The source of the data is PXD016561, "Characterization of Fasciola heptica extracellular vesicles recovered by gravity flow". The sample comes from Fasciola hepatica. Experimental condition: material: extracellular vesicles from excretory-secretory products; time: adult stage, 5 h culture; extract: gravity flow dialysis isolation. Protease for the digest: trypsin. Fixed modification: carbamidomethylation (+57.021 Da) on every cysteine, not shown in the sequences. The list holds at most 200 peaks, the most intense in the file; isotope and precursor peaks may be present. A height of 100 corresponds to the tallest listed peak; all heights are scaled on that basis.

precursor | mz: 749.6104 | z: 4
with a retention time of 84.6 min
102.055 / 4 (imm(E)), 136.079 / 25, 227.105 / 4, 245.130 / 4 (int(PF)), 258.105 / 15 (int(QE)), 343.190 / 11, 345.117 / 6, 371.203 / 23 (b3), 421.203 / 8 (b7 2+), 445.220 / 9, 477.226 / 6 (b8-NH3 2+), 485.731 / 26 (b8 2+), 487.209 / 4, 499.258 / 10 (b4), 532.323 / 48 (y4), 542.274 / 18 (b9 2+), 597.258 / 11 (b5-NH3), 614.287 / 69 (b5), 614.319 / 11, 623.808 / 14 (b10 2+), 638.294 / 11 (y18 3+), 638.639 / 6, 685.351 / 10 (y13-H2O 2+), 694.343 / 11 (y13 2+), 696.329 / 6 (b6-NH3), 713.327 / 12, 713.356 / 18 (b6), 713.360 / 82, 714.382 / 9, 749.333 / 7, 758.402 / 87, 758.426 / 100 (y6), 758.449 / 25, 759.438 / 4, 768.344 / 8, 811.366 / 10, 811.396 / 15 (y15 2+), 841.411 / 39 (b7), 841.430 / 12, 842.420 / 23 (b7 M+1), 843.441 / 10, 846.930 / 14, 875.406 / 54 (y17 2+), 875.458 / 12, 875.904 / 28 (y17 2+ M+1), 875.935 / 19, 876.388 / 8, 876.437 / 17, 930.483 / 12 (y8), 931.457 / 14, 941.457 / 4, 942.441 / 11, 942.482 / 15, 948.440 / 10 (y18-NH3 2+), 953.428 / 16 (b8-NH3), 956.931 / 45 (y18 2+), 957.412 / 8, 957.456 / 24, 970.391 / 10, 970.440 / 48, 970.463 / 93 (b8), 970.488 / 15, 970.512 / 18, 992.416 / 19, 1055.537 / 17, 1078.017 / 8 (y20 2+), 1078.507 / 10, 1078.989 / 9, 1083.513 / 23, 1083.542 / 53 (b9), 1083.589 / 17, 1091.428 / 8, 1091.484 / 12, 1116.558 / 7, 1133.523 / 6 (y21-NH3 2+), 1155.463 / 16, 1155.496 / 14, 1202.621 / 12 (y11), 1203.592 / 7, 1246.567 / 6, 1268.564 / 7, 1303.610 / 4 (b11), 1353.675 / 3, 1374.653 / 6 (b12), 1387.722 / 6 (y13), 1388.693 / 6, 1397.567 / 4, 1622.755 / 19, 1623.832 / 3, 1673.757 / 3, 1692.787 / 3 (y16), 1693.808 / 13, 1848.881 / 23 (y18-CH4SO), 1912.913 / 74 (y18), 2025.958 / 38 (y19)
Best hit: RVDQDVQELYGASM[Oxidation]GQSGKGDPEPFIR
Confidence: 99%
PTMs: oxidation on M14
Monoisotopic mass: 2994.4141 Da
Precursor mass error: -0.6 ppm
Explained intensity: 55%
Bond coverage: 15 of 26
From protein: Annexin (D915_002889, A0A4E0RFB1)
Location: 259-285
Organism: Fasciola hepatica